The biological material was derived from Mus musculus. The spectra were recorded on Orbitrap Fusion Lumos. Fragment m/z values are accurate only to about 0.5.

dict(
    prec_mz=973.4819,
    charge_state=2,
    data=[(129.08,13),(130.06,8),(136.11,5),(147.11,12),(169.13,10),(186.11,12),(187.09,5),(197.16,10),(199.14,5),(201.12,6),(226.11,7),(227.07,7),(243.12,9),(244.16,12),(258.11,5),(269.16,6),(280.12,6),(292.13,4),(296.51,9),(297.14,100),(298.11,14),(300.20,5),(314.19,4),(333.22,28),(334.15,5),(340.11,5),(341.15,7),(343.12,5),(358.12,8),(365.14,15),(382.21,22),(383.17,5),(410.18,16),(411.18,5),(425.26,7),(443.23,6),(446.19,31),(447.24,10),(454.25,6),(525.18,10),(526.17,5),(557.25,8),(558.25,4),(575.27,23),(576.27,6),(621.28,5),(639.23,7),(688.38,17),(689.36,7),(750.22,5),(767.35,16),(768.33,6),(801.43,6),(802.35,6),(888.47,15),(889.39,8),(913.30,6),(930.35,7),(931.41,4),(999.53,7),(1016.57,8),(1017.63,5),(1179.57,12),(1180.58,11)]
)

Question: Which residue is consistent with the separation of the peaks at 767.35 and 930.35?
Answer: A difference of 163.00 is observed; it matches tyrosine (Y), residue mass 163.06.

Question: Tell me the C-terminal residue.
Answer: Lysine, i.e. K.

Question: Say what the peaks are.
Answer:
y1-H2O+	129.08
imm. Y	136.11
y1+	147.11
b2+	169.13
y2-H2O+	258.11
a3+	269.16
b3-NH3+	280.12
b3+	297.14
y3+	333.22
a4+	382.21
b4+	410.18
b4+ 13C	411.18
y4+	446.19
y4+ 13C	447.24
b5+	525.18
b5+ 13C	526.17
y5-H2O+	557.25
y5+	575.27
y5+ 13C	576.27
b6-H2O+	621.28
b6+	639.23
y6+	688.38
y6+ 13C	689.36
b7-NH3+	750.22
b7+	767.35
b7+ 13C	768.33
y7+	801.43
y8+	888.47
y8+ 13C	889.39
b8-NH3+	913.30
b8+	930.35
b8+ 13C	931.41
y9-NH3+	999.53
y9+	1016.57
y9+ 13C	1017.63
y10+	1179.57
y10+ 13C	1180.58

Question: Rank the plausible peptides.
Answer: [-17.0265]-QGQIDNQYQSLLELGEK
Confidence: 99%

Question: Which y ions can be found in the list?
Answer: y1, y3, y4, y5, y6, y7, y8, y9 and y10.

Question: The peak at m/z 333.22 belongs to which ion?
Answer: The signal at m/z 333.22 corresponds to y3+, namely the last 3 residues (GEK), charge 1+.

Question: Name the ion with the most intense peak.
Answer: The peak at m/z 297.14 is the ion b3+, which here means the first 3 residues (QGQ), charge 1+.

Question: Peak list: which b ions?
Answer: b2, b3, b4, b5, b6, b7 and b8.